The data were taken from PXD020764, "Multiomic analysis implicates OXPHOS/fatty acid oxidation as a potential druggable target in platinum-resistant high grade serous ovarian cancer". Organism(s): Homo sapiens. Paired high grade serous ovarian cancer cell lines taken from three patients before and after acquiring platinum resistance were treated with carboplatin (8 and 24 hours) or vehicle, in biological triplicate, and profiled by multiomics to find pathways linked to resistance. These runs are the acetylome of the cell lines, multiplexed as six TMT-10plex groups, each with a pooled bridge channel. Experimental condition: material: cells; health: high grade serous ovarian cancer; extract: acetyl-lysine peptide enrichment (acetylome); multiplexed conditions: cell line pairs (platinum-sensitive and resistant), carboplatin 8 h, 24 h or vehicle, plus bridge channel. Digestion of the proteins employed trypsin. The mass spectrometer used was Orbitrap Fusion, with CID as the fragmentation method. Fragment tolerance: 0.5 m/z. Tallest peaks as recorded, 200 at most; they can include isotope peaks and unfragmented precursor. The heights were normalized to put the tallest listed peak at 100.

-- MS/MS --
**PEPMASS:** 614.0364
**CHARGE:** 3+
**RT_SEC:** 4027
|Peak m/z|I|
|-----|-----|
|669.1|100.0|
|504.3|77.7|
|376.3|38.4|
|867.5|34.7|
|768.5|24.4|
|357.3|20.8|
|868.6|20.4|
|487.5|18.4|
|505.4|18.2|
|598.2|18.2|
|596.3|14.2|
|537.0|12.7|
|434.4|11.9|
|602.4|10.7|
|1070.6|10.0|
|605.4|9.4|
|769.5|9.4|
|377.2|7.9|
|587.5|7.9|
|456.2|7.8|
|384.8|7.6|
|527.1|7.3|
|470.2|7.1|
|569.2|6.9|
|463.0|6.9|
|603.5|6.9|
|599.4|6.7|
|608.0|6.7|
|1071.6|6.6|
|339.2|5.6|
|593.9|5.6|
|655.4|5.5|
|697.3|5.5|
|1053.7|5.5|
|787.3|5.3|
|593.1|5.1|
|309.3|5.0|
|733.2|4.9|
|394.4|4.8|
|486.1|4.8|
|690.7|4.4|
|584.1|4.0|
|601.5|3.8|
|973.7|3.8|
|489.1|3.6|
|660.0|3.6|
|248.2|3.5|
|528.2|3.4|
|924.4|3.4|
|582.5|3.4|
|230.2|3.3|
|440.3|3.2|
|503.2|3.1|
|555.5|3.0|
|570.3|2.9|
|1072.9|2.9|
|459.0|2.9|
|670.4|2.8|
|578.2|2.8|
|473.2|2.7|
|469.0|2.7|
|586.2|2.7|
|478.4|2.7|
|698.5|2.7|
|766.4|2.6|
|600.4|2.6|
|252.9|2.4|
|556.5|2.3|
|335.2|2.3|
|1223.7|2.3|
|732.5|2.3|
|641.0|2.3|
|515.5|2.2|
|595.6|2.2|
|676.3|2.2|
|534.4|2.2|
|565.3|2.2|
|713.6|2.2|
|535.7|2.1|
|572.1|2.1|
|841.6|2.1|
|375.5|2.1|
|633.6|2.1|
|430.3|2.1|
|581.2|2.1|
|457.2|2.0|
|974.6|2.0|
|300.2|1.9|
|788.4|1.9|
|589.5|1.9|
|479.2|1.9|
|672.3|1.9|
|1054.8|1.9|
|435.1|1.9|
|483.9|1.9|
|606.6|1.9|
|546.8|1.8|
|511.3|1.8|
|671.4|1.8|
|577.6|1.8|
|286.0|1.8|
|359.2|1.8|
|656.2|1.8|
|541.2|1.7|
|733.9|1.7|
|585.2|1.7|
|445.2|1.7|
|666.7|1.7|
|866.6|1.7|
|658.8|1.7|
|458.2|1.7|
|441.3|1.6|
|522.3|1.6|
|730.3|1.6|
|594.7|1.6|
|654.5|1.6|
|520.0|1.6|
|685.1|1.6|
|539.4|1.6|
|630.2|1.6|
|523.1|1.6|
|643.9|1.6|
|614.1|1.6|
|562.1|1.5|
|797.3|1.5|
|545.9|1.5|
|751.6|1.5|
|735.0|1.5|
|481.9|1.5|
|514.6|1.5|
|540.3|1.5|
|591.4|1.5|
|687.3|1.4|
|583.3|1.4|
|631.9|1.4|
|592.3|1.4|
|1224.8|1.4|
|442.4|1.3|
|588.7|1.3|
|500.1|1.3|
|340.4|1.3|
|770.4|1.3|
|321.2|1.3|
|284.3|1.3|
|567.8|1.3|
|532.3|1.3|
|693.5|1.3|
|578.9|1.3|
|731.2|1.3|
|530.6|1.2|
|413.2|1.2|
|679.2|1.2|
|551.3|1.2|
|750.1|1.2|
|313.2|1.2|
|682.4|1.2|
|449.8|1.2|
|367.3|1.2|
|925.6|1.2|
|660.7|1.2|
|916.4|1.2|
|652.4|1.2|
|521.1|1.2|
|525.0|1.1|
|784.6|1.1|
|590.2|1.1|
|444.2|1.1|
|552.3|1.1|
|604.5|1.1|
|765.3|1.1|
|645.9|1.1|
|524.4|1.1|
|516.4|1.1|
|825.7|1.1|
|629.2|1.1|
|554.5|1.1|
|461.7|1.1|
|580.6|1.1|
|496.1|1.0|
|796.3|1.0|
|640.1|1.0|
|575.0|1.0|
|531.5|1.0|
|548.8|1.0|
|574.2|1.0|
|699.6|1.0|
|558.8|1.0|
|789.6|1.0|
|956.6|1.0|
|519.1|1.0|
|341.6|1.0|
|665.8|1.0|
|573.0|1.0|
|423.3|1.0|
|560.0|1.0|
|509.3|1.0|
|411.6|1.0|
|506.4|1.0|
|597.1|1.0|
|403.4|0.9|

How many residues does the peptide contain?
Its length is 12 residues.

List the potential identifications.
1. [TMT6plex]-ENPVVVGEK[Acetyl]IQK[TMT6plex]: confident

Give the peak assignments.
376.3 [y1+] | 377.2 [y1+ iso1] | 434.4 [b6++] | 456.2 [b2-NH3+] | 457.2 [b2-NH3+ iso1] | 473.2 [b2+] | 487.5 [y6++] | 504.3 [y2+] | 505.4 [y2+ iso1] | 537.0 [y7++] | 669.1 [b10++] | 768.5 [b5+] | 867.5 [b6+] | 868.6 [b6+ iso1] | 924.4 [b7+] | 925.6 [b7+ iso1] | 1223.7 [b9+] | 1224.8 [b9+ iso1]

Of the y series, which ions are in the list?
y1, y2, y6 and y7.

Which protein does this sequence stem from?
AN1-type zinc finger protein 6 (ZFAND6, Q6FIF0), residues 196 to 207.

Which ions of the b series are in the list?
b2, b5, b6, b7, b9 and b10.